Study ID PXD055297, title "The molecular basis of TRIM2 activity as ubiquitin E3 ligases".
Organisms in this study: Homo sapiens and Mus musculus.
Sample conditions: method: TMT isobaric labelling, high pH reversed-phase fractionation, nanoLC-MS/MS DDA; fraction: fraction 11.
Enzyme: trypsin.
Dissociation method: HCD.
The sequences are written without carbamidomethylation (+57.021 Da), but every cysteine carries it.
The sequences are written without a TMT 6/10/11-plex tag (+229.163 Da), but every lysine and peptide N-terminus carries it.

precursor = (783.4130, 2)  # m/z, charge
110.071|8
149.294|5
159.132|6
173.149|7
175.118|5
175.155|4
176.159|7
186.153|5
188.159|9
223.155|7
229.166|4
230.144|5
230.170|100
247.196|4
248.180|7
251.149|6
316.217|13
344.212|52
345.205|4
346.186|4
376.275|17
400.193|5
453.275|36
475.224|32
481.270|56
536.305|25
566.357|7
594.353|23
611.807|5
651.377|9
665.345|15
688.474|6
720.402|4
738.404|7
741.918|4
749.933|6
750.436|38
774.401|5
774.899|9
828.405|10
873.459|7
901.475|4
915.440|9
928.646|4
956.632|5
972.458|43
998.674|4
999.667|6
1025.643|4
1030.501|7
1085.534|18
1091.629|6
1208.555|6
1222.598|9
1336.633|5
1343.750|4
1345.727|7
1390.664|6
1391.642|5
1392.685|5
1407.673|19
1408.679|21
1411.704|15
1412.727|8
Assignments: [(376.275, "y1+"), (536.305, "y2+"), (665.345, "y3+"), (828.405, "y4+"), (915.440, "y5+"), (972.458, "y6+"), (1085.534, "y7+"), (1222.598, "y8+"), (611.807, "y8++"), (344.212, "b1+"), (481.270, "b2+"), (594.353, "b3+"), (651.377, "b4+"), (738.404, "b5+"), (901.475, "b6+"), (1030.501, "b7+"), (720.402, "b5-H2O+"), (316.217, "a1+"), (453.275, "a2+"), (566.357, "a3+"), (774.401, "precursor-H2O++"), (774.899, "precursor-NH3++"), (223.155, "internal-HL-CO"), (251.149, "internal-HL"), (110.071, "immonium H"), (230.170, "intact tag")]
ID: NHLGSYECK, probability 99%
Share of listed intensity explained: 62% | Bonds covered: 8 of 8